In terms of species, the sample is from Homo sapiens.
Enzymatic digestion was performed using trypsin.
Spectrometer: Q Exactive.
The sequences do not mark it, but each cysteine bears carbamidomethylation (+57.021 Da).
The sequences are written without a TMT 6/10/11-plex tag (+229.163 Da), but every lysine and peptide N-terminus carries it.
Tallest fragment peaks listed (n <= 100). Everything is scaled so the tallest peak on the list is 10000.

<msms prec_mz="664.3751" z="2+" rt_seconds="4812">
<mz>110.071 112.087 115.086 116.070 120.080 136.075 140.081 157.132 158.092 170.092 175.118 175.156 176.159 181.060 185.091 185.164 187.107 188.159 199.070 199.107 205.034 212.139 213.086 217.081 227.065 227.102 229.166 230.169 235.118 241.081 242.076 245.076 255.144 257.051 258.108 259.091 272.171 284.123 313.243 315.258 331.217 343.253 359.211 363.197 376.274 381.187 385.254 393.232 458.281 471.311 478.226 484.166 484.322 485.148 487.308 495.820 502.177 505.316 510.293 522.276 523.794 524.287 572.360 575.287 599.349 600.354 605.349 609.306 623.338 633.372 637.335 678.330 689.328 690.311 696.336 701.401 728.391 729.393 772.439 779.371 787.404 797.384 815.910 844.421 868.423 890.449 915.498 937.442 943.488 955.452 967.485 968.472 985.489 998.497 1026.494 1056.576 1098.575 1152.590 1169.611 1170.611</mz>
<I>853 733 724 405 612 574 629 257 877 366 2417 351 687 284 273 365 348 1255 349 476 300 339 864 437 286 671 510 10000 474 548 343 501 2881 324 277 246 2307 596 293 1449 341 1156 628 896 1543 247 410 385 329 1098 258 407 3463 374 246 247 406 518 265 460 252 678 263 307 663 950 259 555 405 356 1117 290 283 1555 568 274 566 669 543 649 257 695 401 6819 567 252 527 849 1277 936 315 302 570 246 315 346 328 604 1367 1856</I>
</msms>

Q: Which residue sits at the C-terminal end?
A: Arginine, symbol R.

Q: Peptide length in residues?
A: A total of 9 residues.

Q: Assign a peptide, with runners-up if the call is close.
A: IQEEN(deam)VIPR (confidence 0.99)

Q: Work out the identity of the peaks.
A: 230.17 is cleaved tag | 844.42 is b5 | 484.32 is y4 | 255.14 is y2-NH3 | 175.12 is y1 | 272.17 is y2 | 315.26 is a1 | 943.49 is b6 | 343.25 is b1 | 471.31 is b2 | 600.35 is b3 | 158.09 is y1-NH3 | 112.09 is immonium R-NH3 | 729.39 is b4 | 599.35 is y5 | 985.49 is y8 | 728.39 is y6 | 915.50 is a6 | 385.25 is y3 | 502.18 is int(QEEN(deam)) | 1056.58 is b7 | 967.49 is y8-H2O | 968.47 is y8-NH3 | 701.40 is a4 | 572.36 is a3

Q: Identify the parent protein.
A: Leucine-rich PPR motif-containing protein, mitochondrial (LRPPRC, P42704), residues 981 to 989.